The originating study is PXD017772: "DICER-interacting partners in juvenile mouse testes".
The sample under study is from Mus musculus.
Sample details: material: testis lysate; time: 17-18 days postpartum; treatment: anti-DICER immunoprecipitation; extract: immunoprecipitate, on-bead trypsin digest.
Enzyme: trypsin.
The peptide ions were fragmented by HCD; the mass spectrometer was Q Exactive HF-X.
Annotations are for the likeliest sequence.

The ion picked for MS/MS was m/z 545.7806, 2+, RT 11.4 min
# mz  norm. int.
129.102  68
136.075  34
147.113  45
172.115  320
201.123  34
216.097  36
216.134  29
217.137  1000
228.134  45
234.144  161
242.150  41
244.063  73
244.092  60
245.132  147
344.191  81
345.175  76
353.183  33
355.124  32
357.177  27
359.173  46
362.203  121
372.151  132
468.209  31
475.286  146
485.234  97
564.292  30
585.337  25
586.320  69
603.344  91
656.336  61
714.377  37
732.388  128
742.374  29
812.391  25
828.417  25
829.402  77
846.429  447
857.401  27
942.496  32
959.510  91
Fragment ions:
129.102 y1-H2O
147.113 y1
216.097 internal QS
216.134 y2-H2O
217.137 a2
228.134 internal LN
234.144 y2
242.150 internal QL
244.092 internal NE
245.132 b2
344.191 y3-H2O
345.175 y3-NH3
357.177 internal LNE
359.173 b3
362.203 y3
372.151 internal NEQ
475.286 y4
485.234 internal LNEQ
585.337 y5-H2O
586.320 y5-NH3
603.344 y5
714.377 y6-H2O
732.388 y6
828.417 y7-H2O
829.402 y7-NH3
846.429 y7
942.496 y8-NH3
959.510 y8
First choice: MLNEQLQSK
Est. probability: 0.99
Modifications: none; Formula: C45H79N13O16S; Calculated monoisotopic mass: 1089.5488 Da; Precursor error: -2.0 ppm; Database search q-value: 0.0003; Species: Mus musculus; Neutral mass: 1089.547 Da; Residues whose order the peaks leave open: none